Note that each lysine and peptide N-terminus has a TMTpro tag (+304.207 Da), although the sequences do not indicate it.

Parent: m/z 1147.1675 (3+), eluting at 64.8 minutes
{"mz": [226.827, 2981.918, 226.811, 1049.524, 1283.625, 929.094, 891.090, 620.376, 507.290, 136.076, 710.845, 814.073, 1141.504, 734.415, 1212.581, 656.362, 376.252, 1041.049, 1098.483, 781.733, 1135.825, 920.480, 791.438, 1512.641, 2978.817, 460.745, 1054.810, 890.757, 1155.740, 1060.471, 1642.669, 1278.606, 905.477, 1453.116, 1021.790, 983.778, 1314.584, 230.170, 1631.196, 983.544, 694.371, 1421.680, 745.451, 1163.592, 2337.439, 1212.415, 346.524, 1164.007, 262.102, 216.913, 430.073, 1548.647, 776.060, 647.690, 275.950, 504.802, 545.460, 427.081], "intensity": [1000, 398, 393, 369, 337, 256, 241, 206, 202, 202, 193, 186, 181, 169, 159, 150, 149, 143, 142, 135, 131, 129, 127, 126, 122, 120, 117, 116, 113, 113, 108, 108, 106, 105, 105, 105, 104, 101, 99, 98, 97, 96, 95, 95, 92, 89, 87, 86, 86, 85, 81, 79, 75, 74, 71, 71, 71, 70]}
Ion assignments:
y2 +NE 262.102
b1 +A 376.252
b2 +M 507.290
b3 +L 620.376
b4 +N 734.415
b5 +G 791.438
b6 +E 920.480
b7 +E 1049.524
b8 +Y 1212.581
b9 +A 1283.625
b10++ +H 710.845
b12++ +LK 983.544
b13++ +D 1041.049
parent-NH3+++ 1141.504
immonium Y 136.076
Candidate: AMLNGEEYAHLKDEDDDDDYDDNE
Posterior probability: 99%
Could also be: none found
Modifications: only the fixed ones
Chemical formula: C131[13C]14H213N31[15N]4O59S
Theoretical neutral mass: 3438.4815 Da
Cleavages seen: 13 of 23
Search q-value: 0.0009
Observed mass: 3438.481 Da

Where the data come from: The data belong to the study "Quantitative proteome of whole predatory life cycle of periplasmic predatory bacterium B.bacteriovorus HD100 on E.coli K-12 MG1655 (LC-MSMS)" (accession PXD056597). Sample: Bdellovibrio bacteriovorus HD100. Sample details: strain: HD100 and K-12 MG1655; material: cell pellet; genotype: wild type; medium: Ca/HEPES buffer. Proteins were subjected to digestion with trypsin. Acquired on Orbitrap Fusion Lumos.